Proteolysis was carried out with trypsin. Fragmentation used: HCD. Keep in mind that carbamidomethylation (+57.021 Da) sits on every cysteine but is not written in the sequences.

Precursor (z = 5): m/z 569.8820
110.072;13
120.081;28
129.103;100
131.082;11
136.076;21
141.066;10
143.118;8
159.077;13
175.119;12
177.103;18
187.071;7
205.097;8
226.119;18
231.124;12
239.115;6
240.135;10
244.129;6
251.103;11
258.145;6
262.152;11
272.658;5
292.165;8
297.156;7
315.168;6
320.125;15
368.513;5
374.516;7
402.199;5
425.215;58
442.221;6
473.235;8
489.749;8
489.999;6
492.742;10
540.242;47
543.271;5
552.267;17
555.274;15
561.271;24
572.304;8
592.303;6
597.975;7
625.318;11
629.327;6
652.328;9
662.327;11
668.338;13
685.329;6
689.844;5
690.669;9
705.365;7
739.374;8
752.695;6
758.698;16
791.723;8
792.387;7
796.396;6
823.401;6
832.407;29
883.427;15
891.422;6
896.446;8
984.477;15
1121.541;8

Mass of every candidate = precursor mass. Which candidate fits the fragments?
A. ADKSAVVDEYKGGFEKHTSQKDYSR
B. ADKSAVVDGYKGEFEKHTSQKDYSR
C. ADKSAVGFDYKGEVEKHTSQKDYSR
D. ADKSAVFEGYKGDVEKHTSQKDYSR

Answer: C
In terms of matched b and y ions, the counts are 22 for A, 23 for B, 31 for C and 23 for D.

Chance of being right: 99%
Interpreted peaks: y1 = 175.12; y2 = 262.15; y3 = 425.22; y4 = 540.24; y5 = 668.34; y6 = 796.40; y7 = 883.43; y7 2+ = 442.22; y8 = 984.48; y8 2+ = 492.74; y9 = 1121.54; y9 2+ = 561.27; y9 3+ = 374.52; y10 2+ = 625.32; y11 2+ = 689.84; y12 2+ = 739.37; y14 2+ = 832.41; y14 3+ = 555.27; y15 2+ = 896.45; y15 3+ = 597.98; y16 3+ = 652.33; y17 3+ = 690.67; y19 3+ = 758.70; y20 3+ = 791.72; b2 = 187.07; b3 = 315.17; b4 = 402.20; b5 = 473.24; b6 = 572.30; b7 = 629.33; b9 = 891.42; y9-H2O 2+ = 552.27; y14-H2O 2+ = 823.40; b3-H2O = 297.16; a2 = 159.08; internal-GF-CO = 177.10; internal-GF = 205.10; internal-HT = 239.12; internal-EK-H2O = 240.14; internal-DK = 244.13; internal-YS = 251.10; internal-EK = 258.15; internal-YK = 292.17; internal-GFD = 320.13; imm(H) = 110.07; imm(F) = 120.08; imm(Y) = 136.08